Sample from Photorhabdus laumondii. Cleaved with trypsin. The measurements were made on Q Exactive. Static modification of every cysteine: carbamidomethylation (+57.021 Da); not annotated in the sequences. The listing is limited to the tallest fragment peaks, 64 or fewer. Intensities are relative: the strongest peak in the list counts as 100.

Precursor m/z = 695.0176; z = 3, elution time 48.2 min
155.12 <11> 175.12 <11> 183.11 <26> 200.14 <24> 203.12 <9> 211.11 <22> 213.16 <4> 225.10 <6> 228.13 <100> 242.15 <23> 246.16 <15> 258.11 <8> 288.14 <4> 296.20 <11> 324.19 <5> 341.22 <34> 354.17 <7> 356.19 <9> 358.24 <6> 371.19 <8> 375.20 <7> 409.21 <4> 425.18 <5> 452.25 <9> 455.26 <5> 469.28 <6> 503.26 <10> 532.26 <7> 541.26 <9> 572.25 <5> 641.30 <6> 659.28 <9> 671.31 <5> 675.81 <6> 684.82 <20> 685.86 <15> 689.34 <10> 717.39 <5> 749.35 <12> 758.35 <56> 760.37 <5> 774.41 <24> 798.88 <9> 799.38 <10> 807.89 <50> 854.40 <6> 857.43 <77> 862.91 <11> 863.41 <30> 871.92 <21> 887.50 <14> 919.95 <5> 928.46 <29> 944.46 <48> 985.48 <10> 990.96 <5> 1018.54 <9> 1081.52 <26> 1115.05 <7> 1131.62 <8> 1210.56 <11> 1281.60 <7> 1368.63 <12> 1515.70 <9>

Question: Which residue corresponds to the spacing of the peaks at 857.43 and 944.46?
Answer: Here the gap is 87.03, a match for serine (S) with its residue mass of 87.03.

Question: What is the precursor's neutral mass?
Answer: Take the m/z, subtract 1.00728, multiply what remains by 3, and you get 2082.031 Da.

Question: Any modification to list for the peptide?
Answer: No, nothing to report.

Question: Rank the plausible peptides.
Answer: {"LNLQVFSAEHSPAWQEAR": "99%"}

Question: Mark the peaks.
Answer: 175.12: y1 | 200.14: a2 | 211.11: b2-NH3 | 225.10: HS internal | 228.13: b2 | 242.15: LQ internal | 246.16: y2 | 258.11: QE internal | 324.19: b3-NH3 | 341.22: b3 | 356.19: NLQ internal | 375.20: y3 | 425.18: SAEH internal | 452.25: b4-NH3 | 455.26: NLQV internal | 469.28: b4 | 503.26: y4 | 532.26: y9-H2O++ | 541.26: y9++ | 641.30: y11++ | 675.81: y12-H2O++ | 684.82: y12++ | 689.34: y5 | 749.35: y13-H2O++ | 758.35: y13++ | 760.37: y6 | 798.88: y14-H2O++ | 799.38: y14-NH3++ | 807.89: y14++ | 857.43: y7 | 862.91: y15-H2O++ | 863.41: y15-NH3++ | 871.92: y15++ | 928.46: y16++ | 944.46: y8 | 985.48: y17++ | 1081.52: y9 | 1210.56: y10 | 1281.60: y11 | 1368.63: y12 | 1515.70: y13

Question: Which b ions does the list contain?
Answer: b2, b3 and b4.

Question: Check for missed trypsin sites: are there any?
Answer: Count: 0.

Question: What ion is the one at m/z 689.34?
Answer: Peak at m/z 689.34, assigned y5: the last 5 residues (WQEAR), charge 1+.